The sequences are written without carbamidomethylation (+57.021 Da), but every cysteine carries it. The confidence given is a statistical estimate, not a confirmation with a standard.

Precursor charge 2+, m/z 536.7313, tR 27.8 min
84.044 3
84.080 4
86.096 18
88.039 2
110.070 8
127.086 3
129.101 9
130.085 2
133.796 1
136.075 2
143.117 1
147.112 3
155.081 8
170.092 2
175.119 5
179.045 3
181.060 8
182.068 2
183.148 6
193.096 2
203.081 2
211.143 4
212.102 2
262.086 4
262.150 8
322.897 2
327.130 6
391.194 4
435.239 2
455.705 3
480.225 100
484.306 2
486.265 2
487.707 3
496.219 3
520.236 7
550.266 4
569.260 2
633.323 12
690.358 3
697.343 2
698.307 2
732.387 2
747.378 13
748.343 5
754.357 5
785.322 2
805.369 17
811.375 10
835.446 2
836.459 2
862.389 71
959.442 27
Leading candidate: NM[+15.9949]GGFDM[+15.9949]IR, 90%
Modified residues: oxidation on M2 and oxidation on M7
Mass error: +0.3 ppm
Share of listed intensity explained: 16%
Cleavages seen: 5 of 8
Protein: Pyrophosphate--fructose 6-phosphate 1-phosphotransferase (PFKII, A0A125YKV6)
Species: Toxoplasma gondii
Observed mass: 1071.448 Da
Labelled peaks:
86.096,Imm-L/I
88.039,Imm-D
175.119,y(1)+
262.086,b(2)+
435.239,y(3)+
486.265,y(4)-CH4SO+
550.266,y(4)+
690.358,y(6)-CH4SO+
747.378,y(7)-CH4SO+
754.357,y(6)+
811.375,y(7)+
Probably mixed in: IPGGDLEESR (2+, m/z 536.77): b(2)+ 211.143, y(2)+ 262.150, y(3)+ 391.194, y(4)+ 520.236, y(5)+ 633.323, y(6)+ 748.343, y(7)+ 805.369, y(8)+ 862.389, y(9)+ 959.442

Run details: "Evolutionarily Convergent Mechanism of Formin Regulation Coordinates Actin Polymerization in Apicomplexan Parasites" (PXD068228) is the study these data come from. The sample is from Toxoplasma gondii ME49. Sample conditions: strain: ME49; extract: in-gel tryptic digest. Protein cleavage by trypsin. Instrument used: Orbitrap Eclipse.